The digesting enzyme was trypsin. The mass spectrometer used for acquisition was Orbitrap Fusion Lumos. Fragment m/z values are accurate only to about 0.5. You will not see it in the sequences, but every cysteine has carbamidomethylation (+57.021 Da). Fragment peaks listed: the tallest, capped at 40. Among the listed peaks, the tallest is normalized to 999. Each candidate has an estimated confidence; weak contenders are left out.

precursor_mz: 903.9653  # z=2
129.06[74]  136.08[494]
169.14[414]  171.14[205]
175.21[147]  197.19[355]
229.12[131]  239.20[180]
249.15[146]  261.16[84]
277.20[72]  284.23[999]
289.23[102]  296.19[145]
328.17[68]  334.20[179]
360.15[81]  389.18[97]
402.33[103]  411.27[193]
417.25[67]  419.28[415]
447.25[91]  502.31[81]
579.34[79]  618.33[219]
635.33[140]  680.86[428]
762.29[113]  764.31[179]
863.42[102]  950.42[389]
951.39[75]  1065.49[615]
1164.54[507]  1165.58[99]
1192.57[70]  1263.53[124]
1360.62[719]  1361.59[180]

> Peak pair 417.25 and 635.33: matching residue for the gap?
The gap is 218.08, which matches tryptophan (W) with dioxidation, residue mass 218.07.

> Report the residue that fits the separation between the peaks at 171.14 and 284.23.
The peaks are 113.09 apart, matching leucine or isoleucine (L/I) with residue mass 113.08.

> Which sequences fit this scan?
LGLYPVVDSVEW(+31.99)IER (0.90)

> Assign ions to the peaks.
136.08: imm(Y)
171.14: b2
175.21: y1
284.23: b3
417.25: y3
419.28: a4
447.25: b4
618.33: y4-NH3
635.33: y4
680.86: y11(2+)
762.29: y12(2+)
764.31: y5
863.42: y6
950.42: y7
951.39: y7 13C
1065.49: y8
1164.54: y9
1165.58: y9 13C
1263.53: y10
1360.62: y11
1361.59: y11 13C